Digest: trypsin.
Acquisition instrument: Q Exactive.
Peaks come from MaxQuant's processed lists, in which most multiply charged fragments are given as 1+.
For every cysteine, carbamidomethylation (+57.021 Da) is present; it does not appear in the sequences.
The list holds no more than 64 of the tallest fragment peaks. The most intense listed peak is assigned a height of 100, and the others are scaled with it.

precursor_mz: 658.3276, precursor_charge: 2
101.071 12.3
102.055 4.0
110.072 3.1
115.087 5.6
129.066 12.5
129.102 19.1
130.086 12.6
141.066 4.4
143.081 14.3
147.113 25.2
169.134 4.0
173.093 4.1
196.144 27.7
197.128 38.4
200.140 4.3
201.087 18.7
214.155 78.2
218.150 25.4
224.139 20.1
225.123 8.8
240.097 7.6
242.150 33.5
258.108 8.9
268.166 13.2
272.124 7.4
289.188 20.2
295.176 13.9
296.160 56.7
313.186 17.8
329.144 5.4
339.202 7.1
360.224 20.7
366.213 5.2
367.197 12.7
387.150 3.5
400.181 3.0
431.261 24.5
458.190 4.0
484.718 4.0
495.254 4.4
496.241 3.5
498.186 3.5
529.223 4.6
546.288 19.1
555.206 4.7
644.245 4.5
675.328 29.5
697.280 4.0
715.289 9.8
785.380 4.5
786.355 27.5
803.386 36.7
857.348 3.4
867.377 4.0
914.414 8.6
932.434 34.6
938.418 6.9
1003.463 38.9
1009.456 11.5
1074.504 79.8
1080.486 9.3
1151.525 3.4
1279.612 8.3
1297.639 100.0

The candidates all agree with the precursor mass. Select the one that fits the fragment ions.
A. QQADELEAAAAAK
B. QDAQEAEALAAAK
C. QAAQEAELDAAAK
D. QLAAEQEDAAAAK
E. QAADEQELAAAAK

D
Matching b and y ions: 5 for A, 4 for B, 4 for C, 13 for D and 5 for E.

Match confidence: 99%
What each peak is:
m/z 147.113: y1
m/z 218.150: y2
m/z 289.188: y3
m/z 360.224: y4
m/z 431.261: y5
m/z 546.288: y6
m/z 675.328: y7
m/z 803.386: y8
m/z 932.434: y9
m/z 1003.463: y10
m/z 1074.504: y11
m/z 242.150: b2
m/z 313.186: b3
m/z 129.102: y1-H2O
m/z 130.086: y1-NH3
m/z 200.140: y2-H2O
m/z 785.380: y8-H2O
m/z 786.355: y8-NH3
m/z 914.414: y9-H2O
m/z 224.139: b2-H2O
m/z 225.123: b2-NH3
m/z 295.176: b3-H2O
m/z 296.160: b3-NH3
m/z 366.213: b4-H2O
m/z 367.197: b4-NH3
m/z 495.254: b5-H2O
m/z 496.241: b5-NH3
m/z 867.377: b8-H2O
m/z 938.418: b9-H2O
m/z 1009.456: b10-H2O
m/z 1080.486: b11-H2O
m/z 1151.525: b12-H2O
m/z 101.071: a1
m/z 214.155: a2
m/z 115.087: internal-AA-CO
m/z 143.081: internal-AA
m/z 173.093: internal-AE-CO
m/z 201.087: internal-AE
m/z 240.097: internal-EQ-H2O
m/z 258.108: internal-EQ
m/z 272.124: internal-AAE
m/z 329.144: internal-AEQ
m/z 387.150: internal-EQE
m/z 400.181: internal-AAEQ
m/z 458.190: internal-AEQE
m/z 102.055: imm E